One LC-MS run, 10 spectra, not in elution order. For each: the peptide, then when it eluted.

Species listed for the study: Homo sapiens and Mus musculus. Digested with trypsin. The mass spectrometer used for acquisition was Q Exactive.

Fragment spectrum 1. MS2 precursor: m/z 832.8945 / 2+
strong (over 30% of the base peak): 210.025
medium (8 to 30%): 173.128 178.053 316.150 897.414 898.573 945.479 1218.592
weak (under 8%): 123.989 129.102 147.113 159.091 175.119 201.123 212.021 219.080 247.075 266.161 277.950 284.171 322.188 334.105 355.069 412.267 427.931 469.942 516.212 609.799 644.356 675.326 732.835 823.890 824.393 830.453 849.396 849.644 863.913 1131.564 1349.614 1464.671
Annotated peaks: 147.113 = y1, 284.171 = y2, 412.267 = y3, 644.356 = y5, 830.453 = y7, 945.479 = y8, 1131.564 = y9, 1218.592 = y10, 609.799 = y10(2+), 1349.614 = y11, 675.326 = y11(2+), 1464.671 = y12, 732.835 = y12(2+), 201.123 = b2, 316.150 = b3, 129.102 = y1-H2O, 266.161 = y2-H2O, 516.212 = b5-H2O, 173.128 = a2, 823.890 = parent-H2O(2+), 334.105 = internal-DMS, 159.091 = W immonium, 824.393 = parent-H2O(2+)+i
Peptide call: SIDMSWDSVTMKHK [99%]
Elution time: 95.9 minutes

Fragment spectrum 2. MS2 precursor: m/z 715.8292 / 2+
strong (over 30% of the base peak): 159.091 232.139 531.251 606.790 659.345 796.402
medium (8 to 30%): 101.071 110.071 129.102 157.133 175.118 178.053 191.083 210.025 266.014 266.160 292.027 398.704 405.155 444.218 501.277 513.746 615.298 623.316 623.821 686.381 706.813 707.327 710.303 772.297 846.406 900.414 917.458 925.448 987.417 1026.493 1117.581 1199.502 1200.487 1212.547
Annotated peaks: 175.118 = y1, 232.139 = y2, 444.218 = y4, 531.251 = y5, 659.345 = y6, 796.402 = y7, 398.704 = y7(2+), 925.448 = y8, 1026.493 = y9, 513.746 = y9(2+), 606.790 = y10(2+), 405.155 = b3, 772.297 = b6, 900.414 = b7, 987.417 = b8, 1199.502 = b10, 191.083 = a2, 706.813 = parent-H2O(2+), 266.160 = internal-HK, 110.071 = H immonium, 159.091 = W immonium
Peptide call: SMWTEHKSPDGR [99%]
Elution time: 53.4 minutes

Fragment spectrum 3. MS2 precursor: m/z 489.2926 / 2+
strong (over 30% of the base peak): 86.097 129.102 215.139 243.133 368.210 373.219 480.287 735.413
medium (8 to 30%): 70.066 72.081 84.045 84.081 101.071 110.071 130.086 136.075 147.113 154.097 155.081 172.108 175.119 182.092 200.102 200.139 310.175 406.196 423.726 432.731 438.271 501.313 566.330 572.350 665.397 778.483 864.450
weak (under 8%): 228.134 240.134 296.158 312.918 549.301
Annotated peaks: 147.113 = y1, 310.175 = y2, 438.271 = y3, 566.330 = y4, 665.397 = y5, 778.483 = y6, 200.102 = b2, 129.102 = y1-H2O, 130.086 = y1-NH3, 549.301 = y4-NH3, 182.092 = b2-H2O, 296.158 = b3-NH3, 101.071 = a1, 172.108 = a2, 480.287 = parent-H2O(2+), 200.139 = internal-VQ-CO, 228.134 = internal-VQ, 72.081 = V immonium, 84.045 = Q-NH3 immonium, 84.081 = K-NH3 immonium, 86.097 = L/I immonium, 136.075 = Y immonium
Peptide call: QAIVQKYK [99%]
Looks chimeric with: IEYAKPTR (2+, m/z 489.27): 175.119 = y1, 243.133 = b2, 373.219 = y3, 406.196 = b3, 501.313 = y4, 572.350 = y5, 735.413 = y6, 864.450 = y7
Elution time: 35.8 minutes

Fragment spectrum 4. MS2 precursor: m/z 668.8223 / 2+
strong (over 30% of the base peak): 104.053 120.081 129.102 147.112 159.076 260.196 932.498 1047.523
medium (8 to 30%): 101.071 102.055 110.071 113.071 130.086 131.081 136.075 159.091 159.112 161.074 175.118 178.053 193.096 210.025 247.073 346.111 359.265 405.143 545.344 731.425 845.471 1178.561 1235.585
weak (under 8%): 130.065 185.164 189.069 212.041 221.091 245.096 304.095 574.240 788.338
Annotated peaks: 147.112 = y1, 260.196 = y2, 359.265 = y3, 545.344 = y4, 731.425 = y5, 845.471 = y6, 932.498 = y7, 1047.523 = y8, 1178.561 = y9, 1235.585 = y10, 159.076 = b2, 405.143 = b4, 129.102 = y1-H2O, 130.086 = y1-NH3, 131.081 = a2, 161.074 = internal-GM-CO, 189.069 = internal-GM, 247.073 = internal-MD, 304.095 = internal-GMD, 574.240 = internal-SNWW, 104.053 = M immonium, 159.091 = W immonium
Peptide call: TGMDSNWWVLK [99%]
Elution time: 133.1 minutes

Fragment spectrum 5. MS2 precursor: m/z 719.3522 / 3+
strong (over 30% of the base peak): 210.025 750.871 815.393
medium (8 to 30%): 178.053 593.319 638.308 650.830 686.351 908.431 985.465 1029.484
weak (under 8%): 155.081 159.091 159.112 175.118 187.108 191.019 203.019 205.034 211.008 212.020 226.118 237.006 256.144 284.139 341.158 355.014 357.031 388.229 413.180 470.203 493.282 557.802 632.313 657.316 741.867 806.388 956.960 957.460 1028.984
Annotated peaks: 175.118 = y1, 388.229 = y4, 493.282 = y10(2+), 557.802 = y11(2+), 593.319 = y12(2+), 650.830 = y13(2+), 686.351 = y14(2+), 750.871 = y15(2+), 815.393 = y16(2+), 908.431 = y17(2+), 956.960 = y18(2+), 638.308 = y18(3+), 985.465 = y19(2+), 657.316 = y19(3+), 1028.984 = y20(2+), 187.108 = b2, 741.867 = y15-H2O(2+), 806.388 = y16-H2O(2+), 226.118 = b3-H2O, 159.112 = a2, 155.081 = internal-GP, 256.144 = internal-PW-CO, 284.139 = internal-PW, 341.158 = internal-GPW, 413.180 = internal-PWE, 470.203 = internal-GPWE, 159.091 = W immonium, 957.460 = y18(2+)+i, 1029.484 = y20(2+)+i
Peptide call: VSGPWEEADAEAVARAEAAAR [99%]
Elution time: 126.2 minutes

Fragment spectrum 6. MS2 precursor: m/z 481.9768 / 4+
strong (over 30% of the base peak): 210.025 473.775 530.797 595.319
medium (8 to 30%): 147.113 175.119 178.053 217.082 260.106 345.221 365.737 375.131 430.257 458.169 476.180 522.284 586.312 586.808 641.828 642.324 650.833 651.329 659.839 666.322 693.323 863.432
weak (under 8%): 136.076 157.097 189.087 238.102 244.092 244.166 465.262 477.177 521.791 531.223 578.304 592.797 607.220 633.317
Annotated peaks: 175.119 = y1, 365.737 = y6(2+), 430.257 = y7(2+), 473.775 = y8(2+), 530.797 = y9(2+), 595.319 = y10(2+), 659.839 = y11(2+), 260.106 = b2, 375.131 = b3, 476.180 = b4, 607.220 = b5, 465.262 = y8-NH3(2+), 521.791 = y9-H2O(2+), 522.284 = y9-NH3(2+), 586.312 = y10-H2O(2+), 586.808 = y10-NH3(2+), 650.833 = y11-H2O(2+), 651.329 = y11-NH3(2+), 458.169 = b4-H2O, 189.087 = internal-DT-CO, 217.082 = internal-DT, 244.092 = internal-QD
Peptide call: MQDTMEENSESALRKR [99%]
Elution time: 62.3 minutes

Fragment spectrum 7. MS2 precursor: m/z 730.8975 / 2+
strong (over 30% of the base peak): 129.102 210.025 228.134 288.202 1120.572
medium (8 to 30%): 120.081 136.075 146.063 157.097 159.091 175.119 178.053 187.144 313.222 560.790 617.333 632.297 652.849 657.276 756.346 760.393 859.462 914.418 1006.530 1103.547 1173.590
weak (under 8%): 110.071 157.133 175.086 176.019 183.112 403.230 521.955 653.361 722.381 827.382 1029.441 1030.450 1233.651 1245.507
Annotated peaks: 175.119 = y1, 288.202 = y2, 403.230 = y3, 632.297 = y5, 760.393 = y6, 859.462 = y7, 1006.530 = y8, 1120.572 = y9, 560.790 = y9(2+), 1233.651 = y10, 617.333 = y10(2+), 652.849 = y11(2+), 157.097 = b2, 228.134 = b3, 1173.590 = b11, 1103.547 = y9-NH3, 129.102 = a2, 722.381 = parent-NH3(2+), 120.081 = F immonium
Peptide call: GVAINFVKNDDIR [99%]
Elution time: 93.5 minutes

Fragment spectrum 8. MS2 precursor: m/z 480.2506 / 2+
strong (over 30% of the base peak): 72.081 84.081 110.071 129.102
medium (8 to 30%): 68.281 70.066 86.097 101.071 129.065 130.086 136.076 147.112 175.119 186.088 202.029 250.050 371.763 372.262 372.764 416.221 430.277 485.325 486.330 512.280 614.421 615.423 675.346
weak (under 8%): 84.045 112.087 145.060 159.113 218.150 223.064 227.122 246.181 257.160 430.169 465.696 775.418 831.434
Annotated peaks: 147.112 = y1, 246.181 = y2, 512.280 = y4, 675.346 = y5, 831.434 = y7, 416.221 = y7(2+), 129.065 = b2, 186.088 = b3, 129.102 = y1-H2O, 130.086 = y1-NH3, 101.071 = a2, 430.169 = internal-YHE, 72.081 = V immonium, 84.045 = E-H2O immonium, 84.081 = K-NH3 immonium, 110.071 = H immonium, 136.076 = Y immonium
Peptide call: GAGVYHEVK [99%]
Elution time: 31.3 minutes

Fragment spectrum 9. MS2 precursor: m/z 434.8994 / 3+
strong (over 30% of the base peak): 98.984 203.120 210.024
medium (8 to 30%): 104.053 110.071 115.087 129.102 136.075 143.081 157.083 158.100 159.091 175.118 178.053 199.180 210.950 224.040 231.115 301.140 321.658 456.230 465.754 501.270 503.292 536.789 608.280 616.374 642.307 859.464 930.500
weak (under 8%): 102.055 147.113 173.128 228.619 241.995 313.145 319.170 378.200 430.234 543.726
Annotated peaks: 175.118 = y1, 503.292 = y4, 616.374 = y5, 859.464 = y7, 430.234 = y7(2+), 930.500 = y8, 465.754 = y8(2+), 501.270 = y9(2+), 536.789 = y10(2+), 231.115 = b2, 203.120 = a2, 102.055 = E immonium, 104.053 = M immonium
Peptide call: MVAAANEIAKER [99%]
Elution time: 60.5 minutes

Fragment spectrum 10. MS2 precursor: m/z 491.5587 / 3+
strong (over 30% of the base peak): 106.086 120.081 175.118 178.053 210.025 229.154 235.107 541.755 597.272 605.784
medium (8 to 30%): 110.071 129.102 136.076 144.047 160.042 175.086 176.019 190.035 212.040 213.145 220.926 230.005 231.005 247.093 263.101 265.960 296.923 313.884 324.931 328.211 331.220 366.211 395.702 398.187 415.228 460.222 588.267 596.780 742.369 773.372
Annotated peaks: 175.118 = y1, 331.220 = y2, 395.702 = y6(2+), 460.222 = y7(2+), 541.755 = y8(2+), 605.784 = y9(2+), 263.101 = b2, 773.372 = y6-NH3, 596.780 = y9-H2O(2+), 597.272 = y9-NH3(2+), 235.107 = a2, 120.081 = F immonium, 136.076 = Y immonium
Peptide call: DFQYEAMQERR [99%]
Elution time: 75.8 minutes